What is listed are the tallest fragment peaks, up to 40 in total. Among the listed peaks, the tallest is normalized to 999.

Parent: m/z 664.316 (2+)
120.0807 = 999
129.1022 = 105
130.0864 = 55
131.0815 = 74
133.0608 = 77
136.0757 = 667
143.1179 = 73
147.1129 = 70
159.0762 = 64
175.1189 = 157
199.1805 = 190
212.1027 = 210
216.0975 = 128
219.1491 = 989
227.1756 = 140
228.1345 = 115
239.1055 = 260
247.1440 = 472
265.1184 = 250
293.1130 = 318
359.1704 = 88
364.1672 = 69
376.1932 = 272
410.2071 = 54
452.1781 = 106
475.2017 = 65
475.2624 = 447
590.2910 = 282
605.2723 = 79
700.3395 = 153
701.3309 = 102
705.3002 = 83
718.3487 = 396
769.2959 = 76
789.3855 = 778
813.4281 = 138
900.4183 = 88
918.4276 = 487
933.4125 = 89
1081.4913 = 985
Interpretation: FVYEAQDVGSGR
Estimated confidence: almost certain, 99%
Alternatives: -
Mods: none
Formula: C58H86N16O20
Calculated mass: 1326.6204 Da
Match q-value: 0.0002
Taxon: Homo sapiens
Precursor neutral mass: 1326.617 Da
Fragment assignments:
| m/z | ion |
|---|---|
| 175.1189 | y1 |
| 376.1932 | y4 |
| 475.2624 | y5 |
| 590.2910 | y6 |
| 718.3487 | y7 |
| 789.3855 | y8 |
| 918.4276 | y9 |
| 1081.4913 | y10 |
| 247.1440 | b2 |
| 410.2071 | b3 |
| 359.1704 | y4-NH3 |
| 700.3395 | y7-H2O |
| 900.4183 | y9-H2O |
| 219.1491 | a2 |
| 265.1184 | int. YE-CO |
| 293.1130 | int. YE |
| 120.0807 | immonium F |
| 136.0757 | immonium Y |

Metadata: The sample was sourced from Homo sapiens. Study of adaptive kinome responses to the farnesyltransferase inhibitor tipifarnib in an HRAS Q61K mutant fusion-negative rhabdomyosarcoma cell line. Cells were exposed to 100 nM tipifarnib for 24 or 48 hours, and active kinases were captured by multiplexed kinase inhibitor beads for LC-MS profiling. Recorded for this sample: strain: SMS-CTR; material: rhabdomyosarcoma cell line; genotype: HRAS Q61K mutant; extract: multiplexed kinase inhibitor bead enrichment. The peptides result from digestion with trypsin. Data were collected with HCD fragmentation on Q Exactive HF.